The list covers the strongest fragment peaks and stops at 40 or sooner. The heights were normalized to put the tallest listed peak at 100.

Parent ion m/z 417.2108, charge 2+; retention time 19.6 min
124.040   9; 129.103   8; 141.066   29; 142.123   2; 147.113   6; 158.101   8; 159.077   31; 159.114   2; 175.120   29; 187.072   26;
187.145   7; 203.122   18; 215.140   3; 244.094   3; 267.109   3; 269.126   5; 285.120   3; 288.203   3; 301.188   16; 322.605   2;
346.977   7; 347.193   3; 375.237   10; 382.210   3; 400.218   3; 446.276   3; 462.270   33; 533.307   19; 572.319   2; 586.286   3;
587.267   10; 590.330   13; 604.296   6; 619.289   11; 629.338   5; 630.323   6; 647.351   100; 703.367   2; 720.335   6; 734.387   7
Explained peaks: 647.351 = y7; 462.270 = y4; 159.077 = a2; 175.120 = y1; 187.072 = b2; 533.307 = y5; 590.330 = y6; 375.237 = y3; 630.323 = y7-NH3; 629.338 = y7-H2O; 244.094 = b3; 288.203 = y2; 572.319 = y6-H2O
ID: GEGGASSLR, 99%
Mods: none; Calculated monoisotopic mass: 832.4039 Da; Source protein: Kelch-like protein 34 (KLHL34, Q8N239); Protein positions: 486-494; Observed mass: 832.407 Da

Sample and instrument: Organism of origin: Homo sapiens. Digestion enzyme: trypsin. The technique used to fragment the peptides was HCD.